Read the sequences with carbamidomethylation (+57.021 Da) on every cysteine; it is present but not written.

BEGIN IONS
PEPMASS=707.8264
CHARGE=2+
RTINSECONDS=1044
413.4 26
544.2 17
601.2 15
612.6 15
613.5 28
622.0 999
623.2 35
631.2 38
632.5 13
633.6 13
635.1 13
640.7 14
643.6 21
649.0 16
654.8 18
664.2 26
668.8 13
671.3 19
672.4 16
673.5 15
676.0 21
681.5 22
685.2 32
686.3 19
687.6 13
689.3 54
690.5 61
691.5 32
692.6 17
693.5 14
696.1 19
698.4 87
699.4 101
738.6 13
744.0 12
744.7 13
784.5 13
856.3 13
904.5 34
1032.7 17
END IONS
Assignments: 413.4: y4; 631.2: y6; 904.5: y8; 622.0: y11²⁺; 698.4: prec-H2O²⁺
Peptide call: TAPLQCISMAEGH (99%)
Formula: C58H95N17O20S2 | Matched intensity: 60% | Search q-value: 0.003 | Protein: Kinesin-like protein KIF21B (Kif21b, Q9QXL1) | Location: 1297-1309 | Species: Mus musculus | Measured neutral mass: 1413.638 Da | Specificity: one end was not made by the enzyme | Residues whose order the peaks leave open: T1-A2, P3-Q5, C6-I7, S8-M9, A10-H13

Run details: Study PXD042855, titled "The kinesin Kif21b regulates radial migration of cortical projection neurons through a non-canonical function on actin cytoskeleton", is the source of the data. The specimen is from Mus musculus. Sample conditions: material: brain cortex; time: embryonic day 18. The proteins were cleaved with trypsin. Tandem mass spectra were obtained on Orbitrap Exploris 480 by means of CID fragmentation. Fragment tolerance: 0.5 m/z.